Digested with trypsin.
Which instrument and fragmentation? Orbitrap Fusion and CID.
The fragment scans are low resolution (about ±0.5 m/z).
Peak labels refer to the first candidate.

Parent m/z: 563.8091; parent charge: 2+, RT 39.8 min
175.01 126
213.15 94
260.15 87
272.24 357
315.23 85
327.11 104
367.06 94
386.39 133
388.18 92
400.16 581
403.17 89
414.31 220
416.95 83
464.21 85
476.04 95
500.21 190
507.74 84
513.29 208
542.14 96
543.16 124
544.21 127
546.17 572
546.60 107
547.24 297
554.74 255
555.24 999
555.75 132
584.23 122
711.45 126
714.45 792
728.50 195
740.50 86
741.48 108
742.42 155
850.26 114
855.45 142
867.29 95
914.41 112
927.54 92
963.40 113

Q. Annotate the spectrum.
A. y1+ 175.01, b2+ 213.15, y2+ 272.24, a4+ 327.11, b6+ 513.29, y5+ 543.16, precursor-H2O++ 555.24, b7+ 584.23, b9+ 740.50, b10+ 855.45, y10+ 914.41

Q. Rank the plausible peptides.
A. {"IVAAASAGVDPR": "very high, 99%"}

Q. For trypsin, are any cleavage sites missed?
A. No missed cleavages.

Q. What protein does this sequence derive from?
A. Acetyl-CoA C-acetyltransferase (AB1Y20_007830, A0AB34IS07), residues 280 to 291.